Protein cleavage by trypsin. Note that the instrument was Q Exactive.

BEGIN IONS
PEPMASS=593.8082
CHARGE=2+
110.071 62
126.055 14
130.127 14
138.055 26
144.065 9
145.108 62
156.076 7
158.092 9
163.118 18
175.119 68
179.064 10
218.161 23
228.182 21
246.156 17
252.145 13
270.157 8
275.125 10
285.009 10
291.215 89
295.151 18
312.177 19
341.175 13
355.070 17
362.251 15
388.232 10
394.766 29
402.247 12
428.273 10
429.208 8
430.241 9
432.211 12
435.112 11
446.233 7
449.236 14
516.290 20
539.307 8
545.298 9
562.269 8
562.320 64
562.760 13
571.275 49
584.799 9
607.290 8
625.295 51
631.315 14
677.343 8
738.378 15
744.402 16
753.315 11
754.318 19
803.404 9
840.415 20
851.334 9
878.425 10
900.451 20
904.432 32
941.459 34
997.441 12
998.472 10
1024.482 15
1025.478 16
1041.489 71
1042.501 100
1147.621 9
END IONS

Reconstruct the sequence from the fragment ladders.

The neutral mass of the precursor (m/z 593.8082, 2+) is 1185.602 Da.

y-ion series, C-terminus onward, starting at 19.018 (water plus a proton):
y1 175.119: +156.101 = R
y2 312.177: +137.058 = H
y3 449.236: +137.059 = H
y4 562.320: +113.084 = L/I
y5 677.343: +115.023 = D
y6 840.415: +163.072 = Y
y7 941.459: +101.044 = T
Difference between MH+ and the last y ion: 245.15 = T with the terminal +144.10

Reading the b ions from the N-terminus, with a proton (1.007) as the start:
b1 246.156: +245.149 = T with the terminal +144.10
b? 625.295: +379.139 = a gap, left open
b? 738.378: +113.083 = L/I
Mass difference, last b ion to MH+ minus H2O: 430.22 = a gap, left open

[+144.1021]-TTYDIHHR matches; calculated mass 1185.601 Da. The masses do not tell L from I, so that choice is not read from the ladders.

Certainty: almost certain
Peak assignments:
  110.071 immonium H
  145.108 intact tag
  158.092 y_1-NH3
  175.119 y_1
  218.161 a_1
  246.156 b_1
  295.151 y_2-NH3
  312.177 y_2
  432.211 y_3-NH3
  449.236 y_3
  545.298 y_4-NH3
  562.320 y_4
  584.799 precursor-H2O++
  607.290 b_4-H2O
  625.295 b_4
  677.343 y_5
  738.378 b_5
  840.415 y_6
  941.459 y_7